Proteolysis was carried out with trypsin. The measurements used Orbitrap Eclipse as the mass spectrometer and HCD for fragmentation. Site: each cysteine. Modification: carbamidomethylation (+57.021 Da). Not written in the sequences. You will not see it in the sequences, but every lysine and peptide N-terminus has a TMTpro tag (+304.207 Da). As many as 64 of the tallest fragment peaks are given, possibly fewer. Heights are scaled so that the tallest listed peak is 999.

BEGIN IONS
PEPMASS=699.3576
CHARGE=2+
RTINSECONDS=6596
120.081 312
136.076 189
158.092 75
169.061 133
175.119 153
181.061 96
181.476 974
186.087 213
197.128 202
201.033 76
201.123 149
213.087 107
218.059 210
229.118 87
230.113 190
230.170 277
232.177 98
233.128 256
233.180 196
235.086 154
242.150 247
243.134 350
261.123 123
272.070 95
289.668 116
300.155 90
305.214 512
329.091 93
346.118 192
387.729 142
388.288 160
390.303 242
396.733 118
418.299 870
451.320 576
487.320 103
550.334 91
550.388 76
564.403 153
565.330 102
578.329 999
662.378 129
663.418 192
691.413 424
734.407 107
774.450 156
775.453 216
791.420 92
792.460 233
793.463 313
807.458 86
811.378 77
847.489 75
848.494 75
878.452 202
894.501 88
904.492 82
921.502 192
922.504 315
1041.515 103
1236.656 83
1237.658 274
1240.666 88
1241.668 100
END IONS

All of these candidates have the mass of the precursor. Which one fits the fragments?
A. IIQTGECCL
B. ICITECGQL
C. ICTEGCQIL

It is B, ICITECGQL. The b and y ion matches total 1 for A, 5 for B and 2 for C.

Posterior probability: 0.95
Fragment assignments: b(2) (578.329), b(1) (418.299), whole tag (305.214), b(3) (691.413), y(2)-NH3 (243.134), y(2)-H2O (242.150), a(1) (390.303), b(4) (792.460), b(5) (921.502), CGQ internal (346.118), a(3) (663.418), b(4)-H2O (774.450), a(2) (550.334), y(3)-NH3 (300.155)